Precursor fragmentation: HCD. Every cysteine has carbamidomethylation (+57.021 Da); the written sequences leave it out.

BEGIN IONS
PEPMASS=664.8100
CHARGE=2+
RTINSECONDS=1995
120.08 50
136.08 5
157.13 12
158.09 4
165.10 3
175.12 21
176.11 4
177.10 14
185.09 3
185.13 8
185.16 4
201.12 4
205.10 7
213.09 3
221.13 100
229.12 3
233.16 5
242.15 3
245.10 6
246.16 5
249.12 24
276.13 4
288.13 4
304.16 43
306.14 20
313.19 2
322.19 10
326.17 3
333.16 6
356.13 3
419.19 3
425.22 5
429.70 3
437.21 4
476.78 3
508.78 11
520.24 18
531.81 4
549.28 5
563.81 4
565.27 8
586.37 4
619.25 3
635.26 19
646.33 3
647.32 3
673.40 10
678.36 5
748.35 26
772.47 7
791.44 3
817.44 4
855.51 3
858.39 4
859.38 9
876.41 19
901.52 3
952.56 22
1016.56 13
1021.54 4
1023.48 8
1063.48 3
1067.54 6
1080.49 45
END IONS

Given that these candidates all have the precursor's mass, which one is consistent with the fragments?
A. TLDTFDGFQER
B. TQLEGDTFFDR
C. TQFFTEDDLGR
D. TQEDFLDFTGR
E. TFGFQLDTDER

Select E (TFGFQLDTDER). b and y ions matched: 2 for A, 2 for B, 1 for C, 1 for D and 11 for E.

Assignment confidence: secure
Matched peaks:
| m/z | ion |
|---|---|
| 175.12 | y1 |
| 304.16 | y2 |
| 419.19 | y3 |
| 520.24 | y4 |
| 635.26 | y5 |
| 748.35 | y6 |
| 876.41 | y7 |
| 1023.48 | y8 |
| 1080.49 | y9 |
| 249.12 | b2 |
| 306.14 | b3 |
| 158.09 | y1-NH3 |
| 858.39 | y7-H2O |
| 859.38 | y7-NH3 |
| 429.70 | y7-H2O++ |
| 288.13 | b3-H2O |
| 221.13 | a2 |
| 177.10 | int(FG-CO) |
| 201.12 | int(LD-CO) |
| 205.10 | int(FG) |
| 229.12 | int(LD) |
| 242.15 | int(QL) |
| 276.13 | int(FQ) |
| 333.16 | int(GFQ) |
| 120.08 | F immonium |